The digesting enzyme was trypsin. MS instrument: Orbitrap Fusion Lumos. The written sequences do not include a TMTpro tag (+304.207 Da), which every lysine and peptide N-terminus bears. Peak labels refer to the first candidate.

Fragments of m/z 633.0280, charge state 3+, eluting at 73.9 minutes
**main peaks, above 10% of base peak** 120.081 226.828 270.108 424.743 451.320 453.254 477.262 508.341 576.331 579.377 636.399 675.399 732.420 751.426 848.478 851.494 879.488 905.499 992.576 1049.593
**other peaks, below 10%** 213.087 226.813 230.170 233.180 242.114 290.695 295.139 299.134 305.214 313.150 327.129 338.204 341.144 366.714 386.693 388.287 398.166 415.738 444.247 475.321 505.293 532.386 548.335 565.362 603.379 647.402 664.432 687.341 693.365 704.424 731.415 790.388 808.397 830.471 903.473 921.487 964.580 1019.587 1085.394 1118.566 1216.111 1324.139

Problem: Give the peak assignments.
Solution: y1 +K (451.320) | y2 +G (508.341) | y3 +A (579.377) | y4 +G (636.399) | y5 +N[Deamidated] (751.426) | y6 +P (848.478) | y6^2 (424.743) | y7 +G (905.499) | y7^2 (453.254) | b2 +GD (477.262) | b3 +V (576.331) | b4 +V (675.399) | b5 +G (732.420) | b6 +F (879.488) | b7 +L (992.576) | b8 +G (1049.593) | a3 (548.335) | a4 (647.402) | a5 (704.424) | a6 (851.494) | a7 (964.580) | int PN[Deamidated] (213.087) | int GPN[Deamidated] (270.108) | int GPN[Deamidated]G (327.129) | int PN[Deamidated]GA (341.144) | int PN[Deamidated]GAG (398.166) | Imm-F (120.081) | intact tag (305.214)

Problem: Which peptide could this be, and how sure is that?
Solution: GDVVGFLGPN[Deamidated]GAGK - 99%